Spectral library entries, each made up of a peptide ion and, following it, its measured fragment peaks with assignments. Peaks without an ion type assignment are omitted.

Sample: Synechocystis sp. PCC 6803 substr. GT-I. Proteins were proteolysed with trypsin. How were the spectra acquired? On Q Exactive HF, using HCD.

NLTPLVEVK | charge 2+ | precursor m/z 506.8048
72.08 26 Imm-V
74.06 38 Imm-T
84.04 8 Imm-E-H2O
86.10 90 Imm-L/I
87.06 4 a1+
102.06 7 Imm-E
129.10 14 y1-H2O+
147.11 19 y1+
183.15 7 int(PL-CO)
187.14 5 int(LT-CO)
200.14 100 a2+
211.11 14 b2-NH3+
211.14 5 int(PL)
215.14 6 int(LT)
228.13 55 b2+
229.12 4 int(VE)
246.18 15 y2+
312.16 5 b3-NH3+
329.18 15 b3+
342.72 16 y6++
439.26 25 int(PLVE)
474.29 6 y4+
538.32 6 int(PLVEV)
587.38 5 y5+
684.43 70 y6+
785.48 31 y7+
Est. probability: 99%

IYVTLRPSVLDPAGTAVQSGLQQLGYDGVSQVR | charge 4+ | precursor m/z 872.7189
242.15 5 int(LQ)
249.16 23 a2+
257.12 6 int(QQ)
258.14 2 int(SGL)
274.19 7 y2+
277.15 22 b2+
299.17 7 int(AVQ)
327.17 3 int(PAGT)
370.21 3 int(LQQ)
376.22 5 b3+
386.20 5 int(AVQS)
398.20 3 int(PAGTA)
402.25 5 y3+
489.28 27 y4+
497.27 4 int(PAGTAV)
512.27 4 int(PSVLD)
588.35 4 y5+
602.31 2 y11-H2O++
629.36 4 b11++
645.37 34 y6+
666.34 6 y12-H2O++
677.89 3 b12++
741.92 2 b14++
746.46 14 b6+
760.40 30 y7+
783.44 6 b15-H2O++
792.45 3 b15++
792.95 4 b15++ 13C
818.96 8 b16-H2O++
827.96 4 b16++
859.44 2 y16-NH3++
877.49 2 b17++
878.00 3 b17++ 13C
923.46 19 y8+
962.46 3 y9-H2O+
980.48 100 y9+
1013.56 3 b20++
1029.61 9 b9+
1061.09 3 b21-H2O++
1093.56 29 y10+
1116.08 3 y22++
1116.57 5 y22++ 13C
1142.69 14 b10+
1203.61 2 y11-H2O+
1204.60 5 y11-NH3+
1221.62 17 y11+
1257.72 60 b11+
1332.66 4 y12-NH3+
1349.68 10 y12+
1425.81 6 b13+
1462.75 2 y13+
1482.83 4 b14+
1519.79 5 y14+
1606.82 6 y15+
1654.91 4 b16+
1734.88 2 y16+
1753.99 4 b17+
Est. probability: 99%

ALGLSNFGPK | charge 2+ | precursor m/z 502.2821
70.07 6 Imm-P
84.08 2 Imm-K-NH3
86.10 80 Imm-L/I
120.08 5 Imm-F
129.10 6 y1-H2O+
130.09 2 y1-NH3+
143.12 12 int(LG-CO)
147.11 5 y1+
155.08 2 int(GP)
157.13 100 a2+
171.11 7 int(LG)
173.13 2 int(LS-CO)
185.13 33 b2+
201.12 2 int(LS)
226.16 2 y2-H2O+
242.15 16 b3+
244.17 7 y2+
301.19 10 y3+
401.22 2 y8-H2O++
448.26 7 y4+
466.77 2 y9++
467.26 2 y9++ 13C
562.30 4 y5+
649.33 31 y6+
762.41 8 y7+
801.43 2 y8-H2O+
802.41 1 y8-NH3+
819.44 64 y8+
Est. probability: 99%

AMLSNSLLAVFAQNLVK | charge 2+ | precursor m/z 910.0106
130.09 4 y1-NH3+
147.11 10 y1+
175.09 20 a2+
201.12 12 int(LS)
202.08 8 int(SN)
203.09 46 b2+
246.18 11 y2+
271.10 3 int(SNS-H2O)
289.11 4 int(SNS)
297.16 3 int(LSN-H2O)
315.17 10 int(LSN)
316.17 16 b3+
356.19 8 int(QNL)
402.20 4 int(LSNS)
403.20 8 b4+
473.31 19 y4+
584.34 4 y5-NH3+
586.27 7 b6-H2O+
587.25 4 b6-NH3+
601.37 17 y5+
604.28 9 b6+
672.41 27 y6+
689.37 4 a7+
699.35 8 b7-H2O+
700.34 10 b7-NH3+
717.36 7 b7+
819.47 60 y7+
918.54 59 y8+
989.58 100 y9+
1102.66 83 y10+
1215.75 30 y11+
1302.78 27 y12+
1416.83 19 y13+
1503.86 21 y14+
Est. probability: 99%